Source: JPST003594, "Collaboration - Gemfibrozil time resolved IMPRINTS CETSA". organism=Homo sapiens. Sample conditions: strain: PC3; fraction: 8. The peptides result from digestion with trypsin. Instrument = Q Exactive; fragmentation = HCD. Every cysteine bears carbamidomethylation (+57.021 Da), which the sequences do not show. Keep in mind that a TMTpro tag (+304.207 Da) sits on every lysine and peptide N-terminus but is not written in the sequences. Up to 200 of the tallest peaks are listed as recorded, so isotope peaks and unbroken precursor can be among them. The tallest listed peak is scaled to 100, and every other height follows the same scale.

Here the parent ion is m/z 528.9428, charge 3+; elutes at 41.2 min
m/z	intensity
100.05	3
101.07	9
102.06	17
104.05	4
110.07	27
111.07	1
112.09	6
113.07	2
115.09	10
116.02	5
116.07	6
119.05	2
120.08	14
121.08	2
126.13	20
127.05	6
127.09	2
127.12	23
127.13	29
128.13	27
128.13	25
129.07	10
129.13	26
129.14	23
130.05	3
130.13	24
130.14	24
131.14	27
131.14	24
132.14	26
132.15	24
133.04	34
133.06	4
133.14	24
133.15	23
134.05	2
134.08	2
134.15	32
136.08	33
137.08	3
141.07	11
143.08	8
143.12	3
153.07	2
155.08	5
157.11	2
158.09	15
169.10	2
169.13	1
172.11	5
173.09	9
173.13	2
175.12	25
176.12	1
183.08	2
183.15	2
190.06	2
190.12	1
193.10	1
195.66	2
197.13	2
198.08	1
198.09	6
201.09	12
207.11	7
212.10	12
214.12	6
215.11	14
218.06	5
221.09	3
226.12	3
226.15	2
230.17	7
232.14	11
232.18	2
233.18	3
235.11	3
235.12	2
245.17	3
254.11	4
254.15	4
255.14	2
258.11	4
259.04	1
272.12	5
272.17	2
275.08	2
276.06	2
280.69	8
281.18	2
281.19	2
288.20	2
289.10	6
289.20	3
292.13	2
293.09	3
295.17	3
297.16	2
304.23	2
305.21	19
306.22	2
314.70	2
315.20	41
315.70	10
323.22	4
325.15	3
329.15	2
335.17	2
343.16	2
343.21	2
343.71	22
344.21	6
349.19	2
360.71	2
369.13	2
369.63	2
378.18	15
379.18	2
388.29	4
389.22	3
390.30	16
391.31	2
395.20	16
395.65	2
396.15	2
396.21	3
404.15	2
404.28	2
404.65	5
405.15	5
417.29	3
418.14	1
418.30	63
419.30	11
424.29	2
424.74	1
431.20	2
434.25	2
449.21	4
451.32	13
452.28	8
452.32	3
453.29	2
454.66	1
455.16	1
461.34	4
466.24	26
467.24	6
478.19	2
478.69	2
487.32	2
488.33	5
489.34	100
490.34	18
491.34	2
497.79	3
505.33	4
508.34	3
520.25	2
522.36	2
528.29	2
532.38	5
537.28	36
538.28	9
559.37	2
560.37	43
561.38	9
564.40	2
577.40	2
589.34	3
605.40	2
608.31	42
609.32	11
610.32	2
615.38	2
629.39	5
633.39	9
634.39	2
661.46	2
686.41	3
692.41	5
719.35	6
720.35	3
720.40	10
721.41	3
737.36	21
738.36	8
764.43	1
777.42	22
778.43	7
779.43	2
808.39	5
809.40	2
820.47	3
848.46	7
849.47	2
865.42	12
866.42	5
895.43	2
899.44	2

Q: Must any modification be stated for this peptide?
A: None.

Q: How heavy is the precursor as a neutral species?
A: 1583.807 Da, where the mass equals 3 times (m/z − 1.00728).

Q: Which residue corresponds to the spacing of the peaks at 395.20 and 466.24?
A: Delta = 71.04; match: alanine (A) (residue mass 71.04).

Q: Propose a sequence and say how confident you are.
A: LAACGAEAAAYGR
Confidence: 99%
Alternatives: none in contention

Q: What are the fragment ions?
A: 101.07 int. GA-CO, 102.06 imm(E), 112.09 imm(R-NH3), 115.09 int. AA-CO, 126.13 tag reporter, 127.12 tag reporter, 127.13 tag reporter, 128.13 tag reporter, 128.13 tag reporter, 129.07 int. GA, 129.13 tag reporter, 129.14 tag reporter, 130.13 tag reporter, 130.14 tag reporter, 131.14 tag reporter, 131.14 tag reporter, 132.14 tag reporter, 132.15 tag reporter, 133.04 imm(C(cam)), 133.14 tag reporter, 133.15 tag reporter, 134.15 tag reporter, 136.08 imm(Y), 137.08 imm(Y) 13C, 143.08 int. AA, 157.11 y1-H2O+, 158.09 y1-NH3+, 173.09 int. AE-CO, 175.12 y1+, 176.12 y1+ 13C, 183.08 int. AE-H2O, 190.06 int. CG-CO, 193.10 int. YG-CO, 201.09 int. AE, 207.11 int. AY-CO, 214.12 int. AAA, 215.11 y2-NH3+, 218.06 int. CG, 221.09 int. YG, 232.14 y2+, 235.11 int. AY, 254.11 int. AEA-H2O, 258.11 int. GAE, 272.12 int. AEA, 289.10 int. ACG, 292.13 int. AYG, 305.21 intact tag, 306.22 intact tag 13C, 329.15 int. GAEA, 343.16 int. AEAA, 378.18 y3-NH3+, 379.18 y3-NH3+ 13C, 390.30 a1+, 391.31 a1+ 13C, 395.20 y3+, 396.21 y3+ 13C, 418.14 int. CGAE, 418.30 b1+, 419.30 b1+ 13C, 449.21 y4-NH3+, 461.34 a2+, 466.24 y4+, 467.24 y4+ 13C, 489.34 b2+, 490.34 b2+ 13C, 491.34 b2+ 13C2, 520.25 y5-NH3+, 532.38 a3+, 537.28 y5+, 538.28 y5+ 13C, 560.37 b3+, 561.38 b3+ 13C, 608.31 y6+, 609.32 y6+ 13C, 610.32 y6+ 13C2, 692.41 a4+, 719.35 y7-H2O+, 720.35 y7-H2O+ 13C, 720.40 b4+, 721.41 b4+ 13C, 737.36 y7+, 738.36 y7+ 13C, 777.42 b5+, 778.43 b5+ 13C, 779.43 b5+ 13C2, 808.39 y8+, 809.40 y8+ 13C, 820.47 a6+, 848.46 b6+, 849.47 b6+ 13C, 865.42 y9+, 866.42 y9+ 13C